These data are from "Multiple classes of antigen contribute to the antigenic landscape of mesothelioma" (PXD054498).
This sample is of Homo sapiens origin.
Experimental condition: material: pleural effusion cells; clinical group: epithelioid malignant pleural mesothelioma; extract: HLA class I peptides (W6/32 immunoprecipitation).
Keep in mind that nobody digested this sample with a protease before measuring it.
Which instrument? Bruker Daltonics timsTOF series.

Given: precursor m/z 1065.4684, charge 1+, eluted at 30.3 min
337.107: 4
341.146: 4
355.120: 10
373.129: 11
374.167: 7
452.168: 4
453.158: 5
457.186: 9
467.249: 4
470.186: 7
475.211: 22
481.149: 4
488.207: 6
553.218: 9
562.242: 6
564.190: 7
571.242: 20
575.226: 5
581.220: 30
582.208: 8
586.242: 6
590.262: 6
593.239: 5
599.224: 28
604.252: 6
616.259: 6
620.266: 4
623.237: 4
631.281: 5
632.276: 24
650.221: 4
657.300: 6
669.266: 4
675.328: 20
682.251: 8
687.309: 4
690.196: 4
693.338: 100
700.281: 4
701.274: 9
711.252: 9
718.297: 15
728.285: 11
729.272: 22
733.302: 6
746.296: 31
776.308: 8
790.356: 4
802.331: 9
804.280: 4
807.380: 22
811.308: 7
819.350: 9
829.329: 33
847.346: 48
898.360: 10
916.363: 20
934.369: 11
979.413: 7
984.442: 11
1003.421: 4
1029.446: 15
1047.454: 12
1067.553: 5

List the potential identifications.
EENPEFTSL [0.99]

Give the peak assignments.
467.249 y4
693.338 y6 +PE
807.380 y7 +N
373.129 b3 +EEN
470.186 b4 +P
599.224 b5 +E
746.296 b6 +F
847.346 b7 +T
934.369 b8 +S
675.328 y6-H2O
790.356 y7-NH3
452.168 b4-H2O
453.158 b4-NH3
581.220 b5-H2O
582.208 b5-NH3
728.285 b6-H2O
729.272 b6-NH3
829.329 b7-H2O
916.363 b8-H2O
718.297 a6
819.350 a7
1047.454 precursor-H2O
341.146 internal-ENP
374.167 internal-PEF
475.211 internal-PEFT
488.207 internal-NPEF
562.242 internal-PEFTS

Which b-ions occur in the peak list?
b3, b4, b5, b6, b7 and b8.

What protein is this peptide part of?
Protein THEMIS2 (THEMIS2, Q5TEJ8), residues 360 to 368.